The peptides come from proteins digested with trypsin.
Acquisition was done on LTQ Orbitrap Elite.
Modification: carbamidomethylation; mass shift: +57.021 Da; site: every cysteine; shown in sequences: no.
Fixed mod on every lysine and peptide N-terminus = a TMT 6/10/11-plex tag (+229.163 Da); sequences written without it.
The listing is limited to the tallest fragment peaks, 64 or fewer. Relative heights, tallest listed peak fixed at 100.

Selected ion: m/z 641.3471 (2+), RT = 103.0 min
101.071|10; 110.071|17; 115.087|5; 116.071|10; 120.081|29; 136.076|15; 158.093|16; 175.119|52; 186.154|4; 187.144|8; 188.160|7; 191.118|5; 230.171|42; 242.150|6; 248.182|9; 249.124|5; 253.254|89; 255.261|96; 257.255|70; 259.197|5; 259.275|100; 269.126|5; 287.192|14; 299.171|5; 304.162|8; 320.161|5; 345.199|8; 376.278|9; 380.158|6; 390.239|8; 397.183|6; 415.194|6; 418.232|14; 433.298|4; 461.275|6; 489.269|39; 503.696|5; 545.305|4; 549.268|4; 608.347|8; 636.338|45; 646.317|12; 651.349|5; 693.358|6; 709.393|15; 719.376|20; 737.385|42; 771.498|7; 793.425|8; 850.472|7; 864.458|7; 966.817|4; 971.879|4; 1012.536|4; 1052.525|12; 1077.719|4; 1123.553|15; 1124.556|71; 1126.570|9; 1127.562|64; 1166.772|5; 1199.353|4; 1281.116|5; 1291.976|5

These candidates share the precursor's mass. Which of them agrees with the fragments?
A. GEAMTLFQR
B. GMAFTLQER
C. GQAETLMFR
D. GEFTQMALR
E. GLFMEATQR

B
Looking at matched b and y ions, we get 2 for A, 11 for B, 2 for C, 3 for D and 2 for E.

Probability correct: 99%
Ions assigned: 101.071 -> Imm-Q | 120.081 -> Imm-F | 158.093 -> y1-NH3 | 175.119 -> y1 | 230.171 -> tag ion | 259.197 -> a1 | 287.192 -> b1 | 304.162 -> y2 | 320.161 -> int(AFT) | 390.239 -> a2 | 415.194 -> y3-NH3 | 418.232 -> b2 | 461.275 -> a3 | 489.269 -> b3 | 545.305 -> y4 | 608.347 -> a4 | 636.338 -> b4 | 709.393 -> a5 | 719.376 -> b5-H2O | 737.385 -> b5 | 793.425 -> y6 | 850.472 -> b6 | 864.458 -> y7